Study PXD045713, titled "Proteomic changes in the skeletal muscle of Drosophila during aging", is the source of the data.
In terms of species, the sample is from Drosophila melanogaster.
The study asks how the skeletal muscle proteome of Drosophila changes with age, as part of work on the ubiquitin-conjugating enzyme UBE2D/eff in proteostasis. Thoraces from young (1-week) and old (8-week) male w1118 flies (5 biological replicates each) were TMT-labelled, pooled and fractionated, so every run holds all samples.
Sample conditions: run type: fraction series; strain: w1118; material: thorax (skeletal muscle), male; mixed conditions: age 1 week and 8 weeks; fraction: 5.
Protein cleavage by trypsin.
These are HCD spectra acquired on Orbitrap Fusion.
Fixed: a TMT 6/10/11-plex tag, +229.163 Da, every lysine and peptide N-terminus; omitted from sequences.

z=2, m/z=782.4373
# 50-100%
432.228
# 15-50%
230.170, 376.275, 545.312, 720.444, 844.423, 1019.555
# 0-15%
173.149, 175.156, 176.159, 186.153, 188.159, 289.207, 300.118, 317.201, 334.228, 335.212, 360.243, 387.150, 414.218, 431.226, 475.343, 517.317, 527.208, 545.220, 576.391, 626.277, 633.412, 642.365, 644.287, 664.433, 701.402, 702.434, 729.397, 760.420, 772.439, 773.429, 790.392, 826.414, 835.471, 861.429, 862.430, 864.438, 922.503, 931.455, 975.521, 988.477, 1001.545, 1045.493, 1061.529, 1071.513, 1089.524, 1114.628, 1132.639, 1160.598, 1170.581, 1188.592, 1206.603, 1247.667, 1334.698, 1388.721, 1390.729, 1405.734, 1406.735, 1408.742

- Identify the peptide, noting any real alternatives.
  SDLPSDSGTVK
Est. probability: 0.99
Also possible: -

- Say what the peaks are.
    230.170 cleaved tag
  289.207 a1
  300.118 internal PSD
  317.201 b1
  376.275 y1
  387.150 internal PSDS
  414.218 b2-H2O
  432.228 b2
  475.343 y2
  517.317 a3
  545.220 internal PSDSGT
  545.312 b3
  576.391 y3
  633.412 y4
  642.365 b4
  701.402 a5
  702.434 y5-H2O
  720.444 y5
  729.397 b5
  773.429 precursor-H2O(2+)
  826.414 b6-H2O
  835.471 y6
  844.423 b6
  922.503 y7
  931.455 b7
  988.477 b8
  1001.545 y8-H2O
  1019.555 y8
  1061.529 a9
  1071.513 b9-H2O
  1089.524 b9
  1114.628 y9-H2O
  1132.639 y9
  1160.598 a10
  1170.581 b10-H2O
  1188.592 b10
  1247.667 y10

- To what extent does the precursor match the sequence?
  Theory gives m/z 782.4351; the error is then +2.7 ppm.